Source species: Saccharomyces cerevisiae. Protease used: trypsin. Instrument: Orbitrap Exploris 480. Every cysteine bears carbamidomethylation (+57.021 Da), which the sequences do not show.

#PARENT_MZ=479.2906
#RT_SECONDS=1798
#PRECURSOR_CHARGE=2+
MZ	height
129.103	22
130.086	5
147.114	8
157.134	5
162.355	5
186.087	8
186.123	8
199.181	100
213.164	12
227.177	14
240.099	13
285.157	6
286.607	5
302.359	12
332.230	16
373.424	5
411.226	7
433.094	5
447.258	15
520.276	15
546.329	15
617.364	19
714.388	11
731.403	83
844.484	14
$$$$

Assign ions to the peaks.
mz,ion
147.11,y1 +K
332.23,y3 +GK
447.26,y4 +D
546.33,y5 +V
617.36,y6 +A
731.40,y7 +N
844.48,y8 +I
227.18,b2 +LI
129.10,y1-H2O
130.09,y1-NH3
714.39,y7-NH3
199.18,a2
186.09,internal-NA
186.12,internal-GK
285.16,internal-NAV

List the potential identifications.
* LINAVDGKK (prob. 99%)

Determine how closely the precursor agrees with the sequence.
The theoretical m/z is 479.2900, which gives an error of +1.2 ppm.

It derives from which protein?
Cytochrome B pre-mRNA-processing protein 6 (CBP6, P07253), residues 139 to 147.